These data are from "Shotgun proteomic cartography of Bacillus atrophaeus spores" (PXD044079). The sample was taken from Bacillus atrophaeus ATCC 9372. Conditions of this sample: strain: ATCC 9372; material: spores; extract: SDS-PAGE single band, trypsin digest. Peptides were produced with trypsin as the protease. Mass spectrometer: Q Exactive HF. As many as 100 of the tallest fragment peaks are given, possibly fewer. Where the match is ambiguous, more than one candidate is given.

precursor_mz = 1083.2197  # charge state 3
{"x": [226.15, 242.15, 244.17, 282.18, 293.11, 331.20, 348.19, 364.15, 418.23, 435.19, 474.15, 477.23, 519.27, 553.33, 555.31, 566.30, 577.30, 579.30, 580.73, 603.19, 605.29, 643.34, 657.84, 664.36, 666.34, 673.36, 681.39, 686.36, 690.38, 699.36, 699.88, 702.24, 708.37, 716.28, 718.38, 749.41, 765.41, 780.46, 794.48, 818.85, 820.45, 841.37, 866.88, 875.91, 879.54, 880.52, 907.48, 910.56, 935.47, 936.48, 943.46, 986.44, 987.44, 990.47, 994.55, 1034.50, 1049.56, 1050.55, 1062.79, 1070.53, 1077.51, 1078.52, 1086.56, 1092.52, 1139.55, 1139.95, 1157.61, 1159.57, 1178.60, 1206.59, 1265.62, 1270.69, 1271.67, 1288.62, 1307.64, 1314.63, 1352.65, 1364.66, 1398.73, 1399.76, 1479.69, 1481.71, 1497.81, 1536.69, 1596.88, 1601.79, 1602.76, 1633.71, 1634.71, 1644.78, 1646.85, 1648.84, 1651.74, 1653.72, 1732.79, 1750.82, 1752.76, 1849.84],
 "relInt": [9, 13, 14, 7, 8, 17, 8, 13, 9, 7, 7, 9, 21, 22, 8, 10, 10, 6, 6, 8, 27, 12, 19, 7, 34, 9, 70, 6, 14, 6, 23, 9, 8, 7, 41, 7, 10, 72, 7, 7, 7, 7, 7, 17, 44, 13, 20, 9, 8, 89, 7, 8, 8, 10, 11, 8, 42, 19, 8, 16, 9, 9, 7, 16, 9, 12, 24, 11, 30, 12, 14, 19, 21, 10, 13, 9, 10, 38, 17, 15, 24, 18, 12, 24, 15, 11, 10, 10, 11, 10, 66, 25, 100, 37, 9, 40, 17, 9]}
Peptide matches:
#1 LAYEAGIPKDVLQVVN(deam)GDGEEIGNVFTSSPK (0.98)
Mods: deamidation on N16
Elemental formula: C144H227N35O50
Calculated mass: 3246.6296 Da
Backbone bonds with an ion: 22 of 30
Neutral mass: 3246.637 Da
Order taken from the database: L1-Y3, A5-G6, P8-V11, G23-N24, P30-K31
Peak assignments: y2-H2O = 226.15; LQ internal = 242.15; y2 = 244.17; YE internal = 293.11; y3 = 331.20; b3 = 348.19; AYE internal = 364.15; y4 = 418.23; AYEA internal = 435.19; b4 = 477.23; y5 = 519.27; PKDVL internal = 553.33; a6 = 577.30; b11^2 = 579.30; b6 = 605.29; y6 = 666.34; PKDVLQ internal = 681.39; b13^2 = 699.88; b7 = 718.38; b14^2 = 749.41; y7 = 765.41; y17^2 = 875.91; y9 = 936.48; y10 = 1049.56; precursor-NH3^3 = 1077.51; y21-H2O^2 = 1086.56; b11 = 1157.61; y11 = 1178.60; y24^2 = 1265.62; b12 = 1270.69; y12 = 1307.64; y13 = 1364.66; b13 = 1398.73; y14 = 1479.69; b14 = 1497.81; y15 = 1536.69; b15 = 1596.88; y16-H2O = 1633.71; y16-NH3 = 1634.71; y16 = 1651.74; y17-H2O = 1732.79; y17 = 1750.82; y18 = 1849.84